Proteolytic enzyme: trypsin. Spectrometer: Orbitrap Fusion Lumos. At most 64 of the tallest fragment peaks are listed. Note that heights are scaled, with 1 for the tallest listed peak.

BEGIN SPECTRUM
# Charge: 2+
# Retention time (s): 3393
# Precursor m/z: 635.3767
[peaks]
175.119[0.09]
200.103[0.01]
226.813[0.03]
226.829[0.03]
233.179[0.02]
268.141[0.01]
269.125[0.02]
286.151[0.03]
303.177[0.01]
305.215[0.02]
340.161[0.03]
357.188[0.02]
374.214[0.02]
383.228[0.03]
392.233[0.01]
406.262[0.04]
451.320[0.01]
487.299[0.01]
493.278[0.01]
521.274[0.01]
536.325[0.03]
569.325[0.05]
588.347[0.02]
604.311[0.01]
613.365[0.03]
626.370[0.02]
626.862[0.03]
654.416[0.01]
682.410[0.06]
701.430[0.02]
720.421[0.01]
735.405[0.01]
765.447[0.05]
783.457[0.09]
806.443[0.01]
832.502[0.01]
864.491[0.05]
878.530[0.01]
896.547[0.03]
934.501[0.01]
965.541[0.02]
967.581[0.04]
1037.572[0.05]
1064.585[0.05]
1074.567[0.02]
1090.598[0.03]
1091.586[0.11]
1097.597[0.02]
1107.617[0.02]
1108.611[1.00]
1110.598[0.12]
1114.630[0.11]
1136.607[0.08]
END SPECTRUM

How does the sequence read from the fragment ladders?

From precursor m/z 635.3767 and charge 2+, the neutral mass comes to 1268.739 Da.

y-ion ladder, read starting at the C-terminus, from H2O plus a proton (19.018):
y1 175.119: +156.101 = R
y2 303.177: +128.058 = Q
y3 374.214: +71.037 = A
y4 487.299: +113.085 = L/I
y5 588.347: +101.048 = T
y6 701.430: +113.083 = L/I
y7 864.491: +163.061 = Y
Step from the final y ion to the whole peptide (MH+): 405.26 = T with the terminal +304.21

Reading the b ions from the N-terminus, with a proton (1.007) as the start:
b1 406.262: +405.255 = T with the terminal +304.21
b2 569.325: +163.063 = Y
b3 682.410: +113.085 = L/I
b4 783.457: +101.047 = T
b5 896.547: +113.090 = L/I
b6 967.581: +71.034 = A
Gap from the last b ion to MH+ - H2O: 284.15 = a gap that could be Q + R

The matched sequence, (tmtpro)-TYITLAQR, has a theoretical mass of 1268.741 Da. Caveat: nothing in these steps tells L from I.

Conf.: very strong, 99%
Peaks accounted for:
175.119: y1
303.177: y2
374.214: y3
487.299: y4
588.347: y5
701.430: y6
864.491: y7
406.262: b1
569.325: b2
682.410: b3
783.457: b4
896.547: b5
967.581: b6
286.151: y2-NH3
357.188: y3-NH3
765.447: b4-H2O
878.530: b5-H2O
654.416: a3
626.370: precursor-H2O^2
626.862: precursor-NH3^2
305.215: cleaved tag